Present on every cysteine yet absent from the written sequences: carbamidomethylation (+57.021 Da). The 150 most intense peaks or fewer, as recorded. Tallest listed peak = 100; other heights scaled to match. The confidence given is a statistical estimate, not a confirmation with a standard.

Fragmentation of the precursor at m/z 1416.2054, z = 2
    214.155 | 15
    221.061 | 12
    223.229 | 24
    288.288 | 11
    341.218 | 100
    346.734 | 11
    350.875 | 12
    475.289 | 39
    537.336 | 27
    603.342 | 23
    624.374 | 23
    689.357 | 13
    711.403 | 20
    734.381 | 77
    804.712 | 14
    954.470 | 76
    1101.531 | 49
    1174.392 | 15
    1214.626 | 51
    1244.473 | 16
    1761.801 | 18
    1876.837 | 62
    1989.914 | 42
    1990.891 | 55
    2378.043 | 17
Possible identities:
- VIQLTSSIIDSEESDLFGYMQTNLK (90%)
Mods: none
Share of listed intensity explained: 74%
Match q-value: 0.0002
Precursor neutral mass: 2830.396 Da
Residues the ladder does not order: V1-Q3, L4-I8, S11-D15, G18-Y19, T22-K25
Annotation: 475.29 y4, 603.34 y5, 734.38 y6, 954.47 y8, 1101.53 y9, 1214.63 y10, 1761.80 y15, 1876.84 y16, 1989.91 y17, 341.22 b3, 537.34 b5-18, 624.37 b6-18, 711.40 b7-18

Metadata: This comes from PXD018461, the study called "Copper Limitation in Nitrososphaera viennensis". The origin of the sample is Nitrososphaera viennensis EN76. Conditions of this sample: strain: EN76; material: cells; treatment: copper limitation (TETA chelator); time: 13 days; extract: TRIzol protein extract. The sample was digested using trypsin. The instrument was Q Exactive Plus. Processing: isotope clusters collapsed and converted to charge 1; other peaks left as measured.